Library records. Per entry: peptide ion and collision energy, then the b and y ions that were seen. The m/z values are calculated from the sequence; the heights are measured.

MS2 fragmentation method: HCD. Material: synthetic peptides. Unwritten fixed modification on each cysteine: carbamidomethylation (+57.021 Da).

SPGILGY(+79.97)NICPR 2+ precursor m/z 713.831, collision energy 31
1072.465|100 y8,
959.380|93 y7,
242.114|50 b3,
355.198|23 b4,
670.315|22 y11++,
1242.570|22 y10,
272.172|18 y2,
432.202|14 y3,
902.359|13 y6,
185.092|12 b2,
468.282|11 b5,
536.736|9 y8++,
1185.549|8 y9,
659.329|7 y5,
175.119|5 y1,
545.286|1 y4,
768.333|1 b7

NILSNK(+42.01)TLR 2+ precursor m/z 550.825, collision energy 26
873.515|100 y7,
760.431|55 y6,
228.134|40 b2,
437.261|13 y7++,
341.218|11 b3,
673.399|11 y5,
389.251|4 y3,
559.356|4 y4,
175.119|3 y1,
428.250|3 b4,
493.803|2 y8++,
288.203|1 y2,
712.399|1 b6

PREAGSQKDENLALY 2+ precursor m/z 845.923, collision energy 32
698.844|100 b13++,
663.326|67 b12++,
606.784|58 b11++,
726.353|53 b7,
755.386|52 b14++,
654.825|30 y12++,
969.475|28 b9,
549.762|27 b10++,
854.448|22 b8,
837.399|21 y7,
485.241|19 b9++,
1098.517|16 b10,
295.165|14 y2,
511.262|14 b5,
1212.560|14 b11,
254.161|12 b2,
454.241|12 b4,
182.081|11 y1,
383.204|11 b3,
619.307|9 y11++,
1396.682|9 b13,
1325.644|6 b12

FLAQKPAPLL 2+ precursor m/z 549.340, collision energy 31
837.519|100 y8,
261.160|57 b2,
510.329|55 y5,
342.239|40 y3,
638.424|29 y6,
756.440|21 b7,
766.482|19 y7,
427.250|14 b8++,
132.102|13 y1,
966.577|11 b9,
332.197|9 b3,
950.603|9 y9

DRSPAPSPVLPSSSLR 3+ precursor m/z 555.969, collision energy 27
646.352|100 y6,
323.680|33 y6++,
907.463|32 b9,
711.342|23 b7,
404.701|18 b8++,
759.436|18 y7,
454.235|16 b9++,
527.257|15 b5,
478.282|12 y9++,
1020.547|11 b10,
380.222|8 y7++,
549.299|8 y5,
510.777|6 b10++,
955.557|5 y9,
356.175|4 b7++,
858.504|4 y8,
462.267|3 y4,
312.659|2 b6++,
175.119|1 y1,
559.304|1 b11++,
570.325|1 y11++

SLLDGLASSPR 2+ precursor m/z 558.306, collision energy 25
802.405|100 y8,
201.123|91 b2,
517.273|91 y5,
915.489|67 y9,
687.378|60 y7,
446.236|45 y4,
458.248|36 y9++,
314.207|21 b3,
359.204|18 y3,
630.357|16 y6,
429.234|15 b4,
599.340|11 b6,
272.172|9 y2,
486.256|9 b5,
670.377|6 b7,
514.790|3 y10++,
757.409|2 b8,
175.119|1 y1

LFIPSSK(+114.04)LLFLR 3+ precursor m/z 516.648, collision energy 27
587.851|100 y9++,
261.160|36 b2,
644.393|35 y10++,
435.271|12 y3,
548.355|11 y4,
661.440|7 y5,
374.244|5 b3,
1077.641|3 y8,
1174.694|3 y9,
175.119|2 y1,
288.203|2 y2,
495.808|2 y7++,
539.324|2 y8++,
717.927|2 y11++,
887.499|2 b7,
990.609|2 y7,
1000.583|2 b8,
452.292|1 y6++

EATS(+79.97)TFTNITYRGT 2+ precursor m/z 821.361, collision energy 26
721.322|100 y12++,
1340.588|88 y11,
302.135|48 b3,
333.188|46 y3,
201.087|44 b2,
1441.636|41 y12